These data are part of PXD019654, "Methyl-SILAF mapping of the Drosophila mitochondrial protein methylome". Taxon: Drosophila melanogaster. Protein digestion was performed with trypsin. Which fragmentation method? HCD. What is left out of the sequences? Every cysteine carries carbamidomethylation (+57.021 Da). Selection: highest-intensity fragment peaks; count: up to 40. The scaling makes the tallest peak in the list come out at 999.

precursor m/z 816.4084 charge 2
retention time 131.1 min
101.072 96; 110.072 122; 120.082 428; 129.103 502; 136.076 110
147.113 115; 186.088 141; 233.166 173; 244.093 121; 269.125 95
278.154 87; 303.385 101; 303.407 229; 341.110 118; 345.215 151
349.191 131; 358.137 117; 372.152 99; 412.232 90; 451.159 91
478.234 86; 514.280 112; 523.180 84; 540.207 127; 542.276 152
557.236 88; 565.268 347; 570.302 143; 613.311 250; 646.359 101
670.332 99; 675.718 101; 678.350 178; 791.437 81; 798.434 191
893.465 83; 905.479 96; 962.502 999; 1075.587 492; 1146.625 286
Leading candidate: ANGDQAIGNLISEAMK
Match confidence: 99%
PTMs: none; Theoretical neutral mass: 1630.7985 Da; Precursor mass error: +2.3 ppm; Cleavages seen: 13 of 15; Protein match: Heat shock protein 60A (Hsp60A, O02649); Protein's organism: Drosophila melanogaster
Identified fragments:
962.502 y9+
129.103 y1-H2O+
1075.587 y10+
565.268 y5+
1146.625 y11+
678.350 y6+
186.088 b2+
349.191 y3+
540.207 b6-NH3+
244.093 int DQ
341.110 b4-NH3+
358.137 b4+
147.113 y1+
372.152 int GDQA
101.072 immonium Q
905.479 y8+
557.236 b6+
278.154 y2+
478.234 y4+
791.437 y7+